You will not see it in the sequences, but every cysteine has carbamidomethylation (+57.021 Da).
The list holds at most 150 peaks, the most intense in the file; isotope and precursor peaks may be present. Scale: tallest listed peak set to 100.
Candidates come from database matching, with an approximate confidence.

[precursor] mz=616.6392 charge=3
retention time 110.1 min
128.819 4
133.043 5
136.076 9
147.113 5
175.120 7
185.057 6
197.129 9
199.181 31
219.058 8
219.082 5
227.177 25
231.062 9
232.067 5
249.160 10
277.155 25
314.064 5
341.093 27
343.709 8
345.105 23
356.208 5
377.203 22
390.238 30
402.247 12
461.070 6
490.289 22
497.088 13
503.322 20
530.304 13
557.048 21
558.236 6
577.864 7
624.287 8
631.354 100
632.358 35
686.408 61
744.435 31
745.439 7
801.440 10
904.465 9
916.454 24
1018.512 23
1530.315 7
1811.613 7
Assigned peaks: y5 at 631.354, y5 isotope at 632.358, y6 at 744.435, b3 at 345.105, y8 at 1018.512, y4 at 530.304, y3 at 402.247, y7 at 904.465, b2 at 231.062, y6 isotope at 745.439, y1 at 175.120, imm. C(cam) at 133.043
Plausible peptides:
  DDNISALTNCITQLNR (very high)
Mods: only the fixed ones
Formula: C74H126N24O29S
Mass error: +6.2 ppm
Bond coverage: 9 of 15
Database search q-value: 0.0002
From protein: Transport and Golgi organization protein 1 homolog (Mia3, Q8BI84)
Precursor neutral mass: 1846.896 Da
Likely also present: LLYLLESTDDPVITEK, charge 3, m/z 617.00; its peaks: y1 at 147.113, b2 at 227.177, y3 at 377.203, b3 at 390.238, y4 at 490.289, b4 at 503.322, y6 at 686.408, y7 at 801.440

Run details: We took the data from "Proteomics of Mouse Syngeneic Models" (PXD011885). The sample analysed here came from Mus musculus. Ten commonly used mouse syngeneic tumor models were characterised by proteomics, alongside genomics and transcriptomics, to compare them with human tumors for immuno-oncology model selection. Cells grown in vitro and tumors grown in immunocompetent strain-matched mice were split into membrane-enriched and soluble fractions. These runs are membrane fractions, one per model. Recorded for this sample: strain: F9; tumor type: teratocarcinoma; extract: membrane-enriched fraction. Proteins were proteolysed with trypsin. Instrument = Q Exactive; fragmentation = HCD.